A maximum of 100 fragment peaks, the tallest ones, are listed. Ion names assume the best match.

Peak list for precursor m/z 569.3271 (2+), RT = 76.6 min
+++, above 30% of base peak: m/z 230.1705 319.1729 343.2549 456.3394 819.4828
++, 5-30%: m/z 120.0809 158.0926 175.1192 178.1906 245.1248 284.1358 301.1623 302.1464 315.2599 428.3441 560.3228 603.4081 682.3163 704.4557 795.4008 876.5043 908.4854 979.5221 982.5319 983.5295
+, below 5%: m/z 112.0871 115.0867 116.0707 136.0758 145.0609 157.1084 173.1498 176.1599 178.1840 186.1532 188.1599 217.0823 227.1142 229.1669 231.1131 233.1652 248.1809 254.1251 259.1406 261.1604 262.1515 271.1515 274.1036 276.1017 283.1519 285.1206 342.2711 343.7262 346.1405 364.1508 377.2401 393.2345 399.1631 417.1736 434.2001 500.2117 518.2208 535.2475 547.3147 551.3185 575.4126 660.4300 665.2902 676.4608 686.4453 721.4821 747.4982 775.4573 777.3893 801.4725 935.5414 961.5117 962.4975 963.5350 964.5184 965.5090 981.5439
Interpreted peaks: 112.0871 -> immonium R-NH3, 120.0809 -> immonium F, 145.0609 -> int. GS, 157.1084 -> y1-H2O, 158.0926 -> y1-NH3, 175.1192 -> y1, 217.0823 -> int. TD, 230.1705 -> tag ion, 233.1652 -> int. IF-CO, 245.1248 -> y2-NH3, 261.1604 -> int. IF, 262.1515 -> y2, 274.1036 -> int. TDG, 301.1623 -> y3-H2O, 302.1464 -> y3-NH3, 315.2599 -> a1, 319.1729 -> y3, 343.2549 -> b1, 346.1405 -> int. FTD-H2O, 364.1508 -> int. FTD, 417.1736 -> y4-NH3, 428.3441 -> a2, 434.2001 -> y4, 456.3394 -> b2, 518.2208 -> y5-NH3, 535.2475 -> y5, 560.3228 -> precursor-H2O^2, 575.4126 -> a3, 603.4081 -> b3, 665.2902 -> y6-NH3, 676.4608 -> a4, 682.3163 -> y6, 686.4453 -> b4-H2O, 704.4557 -> b4, 777.3893 -> y7-H2O, 795.4008 -> y7, 801.4725 -> b5-H2O, 819.4828 -> b5, 876.5043 -> b6, 935.5414 -> a7, 963.5350 -> b7
Sequences that fit:
- [TMT6plex]-LIFTDGSR (prob. 99%)
Modified residues: a TMT 6/10/11-plex tag on the N-terminus
Formula: C48[13C]4H85N12[15N]O15
Calculated mass: 1136.6393 Da
Precursor mass error: +0.3 ppm
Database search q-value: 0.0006
Protein match: Phosphoglucomutase-1 (PGM1, P36871)
Position in protein: 492-499
Protein's organism: Homo sapiens
Precursor neutral mass: 1136.640 Da
Residues whose order the peaks leave open: none

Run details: Species: Homo sapiens. The enzyme used for digestion was trypsin. The instrument was Q Exactive, and the fragmentation method was HCD.